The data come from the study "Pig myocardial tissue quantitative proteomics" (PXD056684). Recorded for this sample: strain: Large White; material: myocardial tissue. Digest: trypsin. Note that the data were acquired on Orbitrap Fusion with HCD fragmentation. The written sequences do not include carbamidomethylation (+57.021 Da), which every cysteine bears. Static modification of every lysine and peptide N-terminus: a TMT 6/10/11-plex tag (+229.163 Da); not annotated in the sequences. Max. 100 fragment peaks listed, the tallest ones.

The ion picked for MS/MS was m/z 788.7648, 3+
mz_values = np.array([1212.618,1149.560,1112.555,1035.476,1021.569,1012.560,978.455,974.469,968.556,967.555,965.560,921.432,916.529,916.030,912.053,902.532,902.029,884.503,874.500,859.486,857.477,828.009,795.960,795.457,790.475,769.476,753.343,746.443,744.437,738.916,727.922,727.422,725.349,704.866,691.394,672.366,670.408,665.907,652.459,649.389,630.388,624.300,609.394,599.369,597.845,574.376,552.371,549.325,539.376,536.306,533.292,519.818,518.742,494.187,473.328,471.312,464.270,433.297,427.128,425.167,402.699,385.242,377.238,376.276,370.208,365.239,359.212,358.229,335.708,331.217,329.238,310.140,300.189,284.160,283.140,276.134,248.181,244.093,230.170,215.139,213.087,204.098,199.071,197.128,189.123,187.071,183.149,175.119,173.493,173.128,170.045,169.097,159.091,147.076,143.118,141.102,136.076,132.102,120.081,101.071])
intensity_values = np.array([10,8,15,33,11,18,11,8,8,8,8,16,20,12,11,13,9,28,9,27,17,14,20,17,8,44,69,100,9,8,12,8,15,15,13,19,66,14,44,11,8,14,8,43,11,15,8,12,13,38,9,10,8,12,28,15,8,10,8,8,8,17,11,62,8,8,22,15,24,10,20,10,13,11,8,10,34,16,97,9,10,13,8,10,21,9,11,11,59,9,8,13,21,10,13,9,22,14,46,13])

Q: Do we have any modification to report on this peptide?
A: None to report.

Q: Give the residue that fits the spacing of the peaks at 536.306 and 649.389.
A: Observed 113.083, residue mass 113.084, matched to leucine or isoleucine (L/I).

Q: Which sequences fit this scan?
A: GALQAVDQMSLFQPLCK (very high)

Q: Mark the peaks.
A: immonium Q 101.071, immonium F 120.081, whole tag 230.170, b2 358.229, y1 376.276, b3 471.312, y2 536.306, b4 599.369, y3 649.389, b5 670.408, y4 746.443, b6 769.476, y5-NH3 857.477, y5 874.500, b7 884.503, b8 1012.560, y6 1021.569, b10-H2O 1212.618

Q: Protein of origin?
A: 2-hydroxyacyl-CoA lyase 2 (ILVBL, A0A5G2RCA6), residues 164 to 180; the same sequence is also encoded elsewhere (other genes: 1).